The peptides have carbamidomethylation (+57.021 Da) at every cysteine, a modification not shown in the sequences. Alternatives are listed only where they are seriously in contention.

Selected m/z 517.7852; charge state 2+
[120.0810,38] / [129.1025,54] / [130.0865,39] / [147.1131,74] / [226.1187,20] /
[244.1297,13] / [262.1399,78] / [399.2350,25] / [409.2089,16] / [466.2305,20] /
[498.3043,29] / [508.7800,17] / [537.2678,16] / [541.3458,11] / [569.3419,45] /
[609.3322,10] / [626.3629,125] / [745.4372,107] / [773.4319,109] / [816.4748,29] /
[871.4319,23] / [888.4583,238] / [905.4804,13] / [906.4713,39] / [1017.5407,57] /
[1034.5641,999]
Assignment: RLEVAGFDK (99%)
Molecular formula: C46H75N13O14; Calculated monoisotopic mass: 1033.5556 Da; Precursor mass error: +0.2 ppm; Cleavages seen: 6 of 8; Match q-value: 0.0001; Protein match: Barrier-to-autointegration factor-like protein (LOC113501506, A0A7E5WCN4); Organism: Trichoplusia ni; Residues the ladder does not order: R1-E3
Annotation:
- 147.11: y1+
- 262.14: y2+
- 409.21: y3+
- 466.23: y4+
- 537.27: y5+
- 399.24: b3+
- 498.30: b4+
- 569.34: b5+
- 626.36: b6+
- 773.43: b7+
- 888.46: b8+
- 129.10: y1-H2O+
- 130.09: y1-NH3+
- 244.13: y2-H2O+
- 609.33: b6-NH3+
- 871.43: b8-NH3+
- 541.35: a5+
- 745.44: a7+
- 508.78: precursor-H2O++
- 1034.56: precursor+
- 120.08: imm. F

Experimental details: The study's record names Spodoptera frugiperda and Trichoplusia ni. Proteolysis: trypsin. Note that fragments of known charge are reported as if singly charged.